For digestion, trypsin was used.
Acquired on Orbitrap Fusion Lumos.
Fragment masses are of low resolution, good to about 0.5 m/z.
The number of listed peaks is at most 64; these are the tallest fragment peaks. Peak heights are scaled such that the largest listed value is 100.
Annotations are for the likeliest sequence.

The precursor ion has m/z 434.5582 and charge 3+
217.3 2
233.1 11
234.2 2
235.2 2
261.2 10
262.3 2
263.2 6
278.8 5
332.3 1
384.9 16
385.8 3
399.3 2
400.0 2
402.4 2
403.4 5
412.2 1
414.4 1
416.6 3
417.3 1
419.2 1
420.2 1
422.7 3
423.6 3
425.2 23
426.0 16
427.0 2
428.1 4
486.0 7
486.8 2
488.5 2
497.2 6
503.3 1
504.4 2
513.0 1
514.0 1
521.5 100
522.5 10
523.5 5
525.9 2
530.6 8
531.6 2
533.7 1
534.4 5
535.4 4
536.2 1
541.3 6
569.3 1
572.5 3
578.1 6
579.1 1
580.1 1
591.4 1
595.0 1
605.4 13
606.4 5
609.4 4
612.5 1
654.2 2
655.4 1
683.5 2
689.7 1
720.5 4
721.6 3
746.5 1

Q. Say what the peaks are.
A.
y4(2+) 278.8
y6(2+) 384.9
y8(2+) 486.0
y9(2+) 521.5
b2 261.2
b5 534.4
a2 233.1

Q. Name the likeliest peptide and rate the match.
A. FLASDPDQRPR - confident

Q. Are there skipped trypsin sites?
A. No site was missed.

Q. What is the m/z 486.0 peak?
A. m/z 486.0: y8(2+), the last 8 residues (SDPDQRPR), charge 2+.

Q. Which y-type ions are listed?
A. y4, y6, y8 and y9.

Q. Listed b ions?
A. b2 and b5.